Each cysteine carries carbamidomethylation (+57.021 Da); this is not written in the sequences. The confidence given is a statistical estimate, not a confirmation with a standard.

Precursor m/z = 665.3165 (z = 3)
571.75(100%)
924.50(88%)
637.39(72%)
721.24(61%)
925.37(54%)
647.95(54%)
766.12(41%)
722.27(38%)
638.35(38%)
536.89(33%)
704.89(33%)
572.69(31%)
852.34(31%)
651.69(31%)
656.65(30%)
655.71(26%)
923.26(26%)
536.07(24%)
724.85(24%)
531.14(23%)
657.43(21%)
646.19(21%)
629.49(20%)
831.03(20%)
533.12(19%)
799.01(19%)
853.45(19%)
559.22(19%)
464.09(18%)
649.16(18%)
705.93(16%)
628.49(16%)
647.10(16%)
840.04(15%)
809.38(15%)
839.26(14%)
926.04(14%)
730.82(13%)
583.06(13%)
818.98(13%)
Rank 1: YHPESSEQLAMGEAFGIK, probability 99%
Modifications: none
Formula: C88H132N22O29S
Precursor mass error: +1.3 ppm
Share of listed intensity explained: 46%
Backbone bonds with an ion: 8 of 17
Observed mass: 1992.928 Da
Order not shown by the fragments: Y1-P3, E4-E7, Q8-L9, G12-A14, G16-I17
Labelled peaks:
571.75  b10(2+)
924.50  b17(2+)
637.39  b11(2+)
721.24  y7
766.12  b14(2+)
852.34  y8
923.26  y9
536.07  b9(2+)
646.19  y6-18
799.01  y15(2+)
853.45  y8 iso1
464.09  y4
839.26  b15(2+)
583.06  y11(2+)

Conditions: Enzyme: trypsin. Precursor fragmentation: CID. MS2 resolution: low (0.5 m/z tolerance).